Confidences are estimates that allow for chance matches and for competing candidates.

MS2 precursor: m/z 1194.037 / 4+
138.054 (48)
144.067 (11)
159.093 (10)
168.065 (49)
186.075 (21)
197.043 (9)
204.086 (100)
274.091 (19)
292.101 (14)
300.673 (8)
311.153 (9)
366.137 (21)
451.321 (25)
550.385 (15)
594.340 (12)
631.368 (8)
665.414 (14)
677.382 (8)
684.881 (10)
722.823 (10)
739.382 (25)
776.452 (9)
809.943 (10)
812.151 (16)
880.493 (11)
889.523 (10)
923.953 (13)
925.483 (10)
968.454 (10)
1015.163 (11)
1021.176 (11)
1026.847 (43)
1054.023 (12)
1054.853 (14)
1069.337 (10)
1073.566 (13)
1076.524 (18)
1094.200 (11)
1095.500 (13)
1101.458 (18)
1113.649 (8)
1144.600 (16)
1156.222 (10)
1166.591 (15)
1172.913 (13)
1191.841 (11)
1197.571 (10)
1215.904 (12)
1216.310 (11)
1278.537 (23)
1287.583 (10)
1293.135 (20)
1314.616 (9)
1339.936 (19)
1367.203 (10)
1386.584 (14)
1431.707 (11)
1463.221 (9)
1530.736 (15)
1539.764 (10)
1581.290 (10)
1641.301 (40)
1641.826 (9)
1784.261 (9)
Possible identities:
1. [+304.2071]-DGSIVIHNLDYSDN[+1694.6027]GTFTC[+57.0215]DVK[+304.2071] [strong, 90%]
Modified residues: a TMTpro tag on the N-terminus, an N-glycan of composition HexNAc3Hex4Fuc1NeuAc1 on N14, carbamidomethylation on C19 and a TMTpro tag on K22 | Elemental formula: C186[13C]14H316N34[15N]4O92S | Theoretical neutral mass: 4772.1289 Da | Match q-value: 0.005 | From protein: Myelin protein P0 (MPZ, P25189) | Residues: 109-130 | Precursor neutral mass: 4772.119 Da | Order taken from the database: D1-I4, H7-D10, Y11-T16, F17-C19
What each peak is:
204.086  HexNAc
168.065  HexNAc-2H2O
138.054  HexNAc fragment
1026.847  Y0^3+
1641.301  Y1^2+
451.321  y(1)
366.137  HexHexNAc
186.075  HexNAc-H2O
1293.135  y(20)-17^2+
274.091  NeuAc-H2O
1530.736  y(11)-17
550.385  y(2)
292.101  NeuAc
665.414  y(3)
1095.500  y(16)^2+
1073.566  y(6)
144.067  HexNAc fragment
1539.764  Y0^2+
889.523  b(6)
684.881  b(10)^2+
1314.616  b(21)^2+
776.452  b(5)
677.382  b(4)

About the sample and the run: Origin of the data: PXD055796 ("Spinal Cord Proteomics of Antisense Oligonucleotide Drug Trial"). The biological material was derived from Homo sapiens. Experimental condition: run type: fraction series; material: spinal cord tissue; extract: high-pH reversed-phase peptide fraction; fraction: 58. Protease: trypsin. Spectra from Orbitrap Astral, fragmentation method HCD.